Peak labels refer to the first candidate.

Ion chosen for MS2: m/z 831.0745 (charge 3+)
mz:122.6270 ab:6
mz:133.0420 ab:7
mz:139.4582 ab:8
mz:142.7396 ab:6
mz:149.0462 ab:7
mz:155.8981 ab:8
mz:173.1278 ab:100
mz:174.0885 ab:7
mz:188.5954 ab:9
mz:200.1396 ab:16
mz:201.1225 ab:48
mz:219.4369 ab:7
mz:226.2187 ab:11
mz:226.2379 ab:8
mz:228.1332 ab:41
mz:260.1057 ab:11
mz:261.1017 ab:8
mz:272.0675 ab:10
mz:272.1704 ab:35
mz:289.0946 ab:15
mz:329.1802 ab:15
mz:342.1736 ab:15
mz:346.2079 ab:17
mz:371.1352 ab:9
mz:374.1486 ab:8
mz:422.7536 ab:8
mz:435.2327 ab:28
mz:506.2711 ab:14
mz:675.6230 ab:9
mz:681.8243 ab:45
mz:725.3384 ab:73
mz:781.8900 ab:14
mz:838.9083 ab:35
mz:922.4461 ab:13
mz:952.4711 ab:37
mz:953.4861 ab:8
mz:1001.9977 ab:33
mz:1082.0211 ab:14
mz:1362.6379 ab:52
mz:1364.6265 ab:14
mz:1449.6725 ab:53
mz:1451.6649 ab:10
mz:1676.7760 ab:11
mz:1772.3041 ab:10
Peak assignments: y2 272.17, y3 435.23, y4 506.27, y7 922.45, y11 1362.64, y11 2+ 681.82, y12 1449.67, y12 2+ 725.34, y13 2+ 781.89, y14 2+ 838.91, y16 2+ 952.47, y17 2+ 1002.00, y18 2+ 1082.02, b2 201.12, b3 329.18, a2 173.13, internal-KA 200.14, internal-NI 228.13, internal-C(cam)V 260.11, internal-QC(cam)-CO 261.10, internal-QC(cam) 289.09, internal-NIN 342.17, internal-C(cam)VN 374.15, immonium C(cam) 133.04
Possible peptides:
- SLQC(cam)VNINISPDEVC(cam)QKAYPR (confidence 99%)
Modifications: carbamidomethylation on C4 and carbamidomethylation on C15
Chemical formula: C105H171N31O35S2
Precursor mass error: +0.9 ppm
Intensity explained: 80%
Protein: Kallikrein-14 (KLK14, Q9P0G3)
Residues: 177-197
Protein's organism: Homo sapiens
Measured neutral mass: 2490.202 Da

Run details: The sample derives from Homo sapiens. Tandem mass spectra were obtained by HCD.